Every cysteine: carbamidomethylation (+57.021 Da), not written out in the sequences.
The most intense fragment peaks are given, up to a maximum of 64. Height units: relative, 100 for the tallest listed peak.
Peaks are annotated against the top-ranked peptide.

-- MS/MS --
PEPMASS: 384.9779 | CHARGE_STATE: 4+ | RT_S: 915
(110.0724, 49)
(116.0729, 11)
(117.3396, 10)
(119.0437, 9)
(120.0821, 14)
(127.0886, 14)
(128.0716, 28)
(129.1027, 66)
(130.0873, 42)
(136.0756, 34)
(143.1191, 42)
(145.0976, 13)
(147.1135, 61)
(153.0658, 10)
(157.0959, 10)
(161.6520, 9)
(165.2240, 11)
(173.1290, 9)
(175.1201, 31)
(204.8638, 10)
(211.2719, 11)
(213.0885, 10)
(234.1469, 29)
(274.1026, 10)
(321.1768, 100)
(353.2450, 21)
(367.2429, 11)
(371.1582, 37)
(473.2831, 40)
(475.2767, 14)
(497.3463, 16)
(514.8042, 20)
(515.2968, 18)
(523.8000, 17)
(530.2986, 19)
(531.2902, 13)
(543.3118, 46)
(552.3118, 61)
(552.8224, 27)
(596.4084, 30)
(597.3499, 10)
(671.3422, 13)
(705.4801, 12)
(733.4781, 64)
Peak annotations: y1 +K (147.1135); y2 +S (234.1469); y3 +S (321.1768); b4 (497.3463); b5 +V (596.4084); b6 +H (733.4781); b6²⁺ (367.2429); b8²⁺ +PD (473.2831); b9²⁺ +T (523.8000); b10²⁺ +G (552.3118); y1-H2O (129.1027); y1-NH3 (130.0873); b9-H2O²⁺ (514.8042); b9-NH3²⁺ (515.2968); b10-H2O²⁺ (543.3118); a6 (705.4801); int PD (213.0885); int DTG (274.1026); int PDTG (371.1582); H immonium (110.0724)
Proposed sequence: VLK[Dimethyl]QVHPDTGISSK
Confidence: 85%
Modified residues: dimethylation on K3
Chemical formula: C68H117N19O21
Bonds covered: 9 of 13
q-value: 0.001
Neutral mass: 1535.882 Da
Order not fixed by the main ion series: V1-Q4, P7-D8

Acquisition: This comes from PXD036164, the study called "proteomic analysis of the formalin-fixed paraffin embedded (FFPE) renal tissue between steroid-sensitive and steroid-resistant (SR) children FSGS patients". Species sampled: Homo sapiens. Conditions of this sample: material: kidney biopsy, formalin-fixed paraffin-embedded; clinical group: focal segmental glomerulosclerosis (children). The protein sample was treated with trypsin for digestion. Data were collected with HCD fragmentation on Q Exactive HF.